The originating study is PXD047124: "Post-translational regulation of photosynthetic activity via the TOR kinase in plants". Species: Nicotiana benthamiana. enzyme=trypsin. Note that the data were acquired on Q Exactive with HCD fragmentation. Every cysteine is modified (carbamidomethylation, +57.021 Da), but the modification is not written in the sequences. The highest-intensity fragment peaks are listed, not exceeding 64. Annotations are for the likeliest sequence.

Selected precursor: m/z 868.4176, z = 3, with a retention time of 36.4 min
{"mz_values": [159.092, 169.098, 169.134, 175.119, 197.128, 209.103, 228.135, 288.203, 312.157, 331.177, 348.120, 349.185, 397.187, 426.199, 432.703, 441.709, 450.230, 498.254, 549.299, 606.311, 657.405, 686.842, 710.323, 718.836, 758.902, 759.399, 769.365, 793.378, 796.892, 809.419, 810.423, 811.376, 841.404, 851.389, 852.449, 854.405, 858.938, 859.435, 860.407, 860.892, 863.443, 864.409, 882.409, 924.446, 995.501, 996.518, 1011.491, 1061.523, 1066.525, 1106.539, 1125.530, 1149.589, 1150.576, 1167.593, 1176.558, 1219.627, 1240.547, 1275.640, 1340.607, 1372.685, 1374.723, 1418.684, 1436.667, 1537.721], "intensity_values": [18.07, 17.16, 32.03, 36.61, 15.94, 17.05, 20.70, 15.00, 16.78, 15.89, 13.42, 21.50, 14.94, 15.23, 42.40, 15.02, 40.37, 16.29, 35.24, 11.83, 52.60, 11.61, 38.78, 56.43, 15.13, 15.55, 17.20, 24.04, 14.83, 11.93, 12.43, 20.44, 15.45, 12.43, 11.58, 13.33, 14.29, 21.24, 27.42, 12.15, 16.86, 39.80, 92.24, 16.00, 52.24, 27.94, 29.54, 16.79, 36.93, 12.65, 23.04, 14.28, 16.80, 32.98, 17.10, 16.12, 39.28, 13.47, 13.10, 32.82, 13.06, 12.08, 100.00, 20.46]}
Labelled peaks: 175.119 [y1], 349.185 [y3], 450.230 [y4], 549.299 [y5], 809.419 [y7], 924.446 [y8], 1011.491 [y9], 1125.530 [y10], 1240.547 [y11], 1436.667 [y13], 718.836 [y13²⁺], 1537.721 [y14], 769.365 [y14²⁺], 209.103 [b2], 710.323 [b6], 811.376 [b7], 882.409 [b8], 441.709 [b8²⁺], 995.501 [b9], 498.254 [b9²⁺], 1066.525 [b10], 1167.593 [b11], 796.892 [b15²⁺], 331.177 [y3-H2O], 1061.523 [y10-CH4SO], 1176.558 [y11-CH4SO], 686.842 [y13-CH4SO²⁺], 397.187 [b7-H2O²⁺], 864.409 [b8-H2O], 432.703 [b8-H2O²⁺], 1149.589 [b11-H2O], 169.134 [internal-PV-CO], 197.128 [internal-PV], 312.157 [internal-PVD], 426.199 [internal-PVDN], 159.092 [imm. W], 810.423 [y7 iso1]
Match: AHTDWVTAIATPVDNSDM[Oxidation]IVTSSR, 99%
Mods: oxidation on M18; Molecular formula: C110H175N31O40S; Monoisotopic mass: 2602.2333 Da; Matched intensity: 69%; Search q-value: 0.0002; Observed mass: 2602.231 Da